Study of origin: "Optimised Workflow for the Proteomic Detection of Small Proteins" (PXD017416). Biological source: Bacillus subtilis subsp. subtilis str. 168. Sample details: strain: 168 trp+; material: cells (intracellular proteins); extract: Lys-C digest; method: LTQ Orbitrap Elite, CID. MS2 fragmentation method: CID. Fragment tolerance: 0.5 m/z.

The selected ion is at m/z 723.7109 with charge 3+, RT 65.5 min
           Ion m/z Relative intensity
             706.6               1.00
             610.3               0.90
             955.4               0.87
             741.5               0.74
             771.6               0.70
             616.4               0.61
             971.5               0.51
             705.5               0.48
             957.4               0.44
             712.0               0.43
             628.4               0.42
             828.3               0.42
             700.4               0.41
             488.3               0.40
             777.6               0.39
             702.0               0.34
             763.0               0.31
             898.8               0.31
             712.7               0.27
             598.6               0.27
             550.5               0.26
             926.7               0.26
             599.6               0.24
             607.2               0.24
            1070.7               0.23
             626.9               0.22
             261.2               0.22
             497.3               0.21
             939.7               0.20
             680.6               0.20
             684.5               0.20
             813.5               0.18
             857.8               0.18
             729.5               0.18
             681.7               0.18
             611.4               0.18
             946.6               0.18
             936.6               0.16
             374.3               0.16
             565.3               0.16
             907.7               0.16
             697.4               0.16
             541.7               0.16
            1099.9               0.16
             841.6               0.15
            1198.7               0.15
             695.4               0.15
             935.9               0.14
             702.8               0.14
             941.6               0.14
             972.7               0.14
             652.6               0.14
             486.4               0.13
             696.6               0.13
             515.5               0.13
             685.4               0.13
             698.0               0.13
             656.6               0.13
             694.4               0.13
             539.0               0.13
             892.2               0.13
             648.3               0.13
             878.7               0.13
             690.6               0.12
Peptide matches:
1. EFEEAYTSLDSRLLQVIR (doubtful, 35%)
2. LGAMAAIEIVKDPDTREPDK (doubtful, 25%)
3. none of these (tentative, 40%)
Fragment assignments (best match):
497.3  y4-H2O
515.5  y4
550.5  y9²⁺
607.2  y10²⁺
610.3  y5-H2O
611.4  y5-H2O isotope
628.4  y5
741.5  y6
771.6  b13²⁺
828.3  b14²⁺
892.2  b15²⁺
941.6  b16²⁺
957.4  b8
1070.7  b9
1099.9  y9